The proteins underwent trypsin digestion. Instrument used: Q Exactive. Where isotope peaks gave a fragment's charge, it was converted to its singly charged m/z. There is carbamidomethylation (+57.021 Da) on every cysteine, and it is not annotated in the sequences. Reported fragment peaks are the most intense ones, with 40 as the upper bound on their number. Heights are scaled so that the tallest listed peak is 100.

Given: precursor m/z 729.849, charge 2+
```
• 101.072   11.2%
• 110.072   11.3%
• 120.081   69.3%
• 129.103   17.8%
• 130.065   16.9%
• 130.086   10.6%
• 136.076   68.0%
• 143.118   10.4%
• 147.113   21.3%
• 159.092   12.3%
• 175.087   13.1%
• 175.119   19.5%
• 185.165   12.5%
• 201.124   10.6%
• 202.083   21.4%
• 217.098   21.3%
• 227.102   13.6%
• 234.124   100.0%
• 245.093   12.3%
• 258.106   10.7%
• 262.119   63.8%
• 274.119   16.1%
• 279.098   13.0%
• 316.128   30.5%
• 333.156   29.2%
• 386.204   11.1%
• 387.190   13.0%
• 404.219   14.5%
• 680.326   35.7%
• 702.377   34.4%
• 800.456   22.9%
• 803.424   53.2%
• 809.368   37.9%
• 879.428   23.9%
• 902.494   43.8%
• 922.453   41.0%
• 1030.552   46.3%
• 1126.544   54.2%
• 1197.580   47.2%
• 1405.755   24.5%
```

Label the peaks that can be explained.
y1 +K at 147.113, y5 at 680.326, y6 +E at 809.368, y7 +I at 922.453, y9 +GF at 1126.544, y10 +A at 1197.580, b2 +NF at 262.119, b3 +A at 333.156, y1-H2O at 129.103, y1-NH3 at 130.086, y3-H2O at 386.204, y3-NH3 at 387.190, b2-NH3 at 245.093, b3-NH3 at 316.128, a2 at 234.124, Q immonium at 101.072, F immonium at 120.081

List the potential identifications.
NFAGFIEFEQEK
Estimated confidence: almost certain
Not ruled out: -